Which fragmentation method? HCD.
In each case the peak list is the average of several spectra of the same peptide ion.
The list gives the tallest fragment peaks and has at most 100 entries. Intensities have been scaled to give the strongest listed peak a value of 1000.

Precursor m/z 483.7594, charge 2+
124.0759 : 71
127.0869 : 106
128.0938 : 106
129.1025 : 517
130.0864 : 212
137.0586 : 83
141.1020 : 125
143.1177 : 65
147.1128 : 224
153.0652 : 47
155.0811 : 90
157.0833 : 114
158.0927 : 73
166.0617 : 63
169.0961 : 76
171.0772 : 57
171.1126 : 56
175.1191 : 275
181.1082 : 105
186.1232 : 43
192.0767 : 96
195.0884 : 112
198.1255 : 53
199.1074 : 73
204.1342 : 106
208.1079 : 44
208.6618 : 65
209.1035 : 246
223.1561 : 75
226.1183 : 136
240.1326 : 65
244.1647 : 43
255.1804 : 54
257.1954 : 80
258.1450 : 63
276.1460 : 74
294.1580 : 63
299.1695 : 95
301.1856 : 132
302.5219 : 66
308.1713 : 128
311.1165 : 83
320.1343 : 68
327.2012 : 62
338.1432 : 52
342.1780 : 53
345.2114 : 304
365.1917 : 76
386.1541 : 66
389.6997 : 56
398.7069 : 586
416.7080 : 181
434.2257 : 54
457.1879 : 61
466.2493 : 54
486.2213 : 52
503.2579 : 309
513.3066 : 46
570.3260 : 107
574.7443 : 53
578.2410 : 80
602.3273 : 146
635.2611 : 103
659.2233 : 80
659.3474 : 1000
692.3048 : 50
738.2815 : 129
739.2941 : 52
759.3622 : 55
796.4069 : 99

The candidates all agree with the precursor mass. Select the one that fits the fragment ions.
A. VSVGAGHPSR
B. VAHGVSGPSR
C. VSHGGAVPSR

Which one? B, VAHGVSGPSR.

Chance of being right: 0.99
Labelled peaks: a2 = 143.1177 | y1-NH3 = 158.0927 | b2 = 171.1126 | y1 = 175.1191 | HGV internal = 294.1580 | b3 = 308.1713 | y3-NH3 = 342.1780 | b4 = 365.1917 | y8-H2O(2+) = 389.6997 | y8(2+) = 398.7069 | y9(2+) = 434.2257 | y5 = 503.2579 | y6 = 602.3273 | y7 = 659.3474 | y8 = 796.4069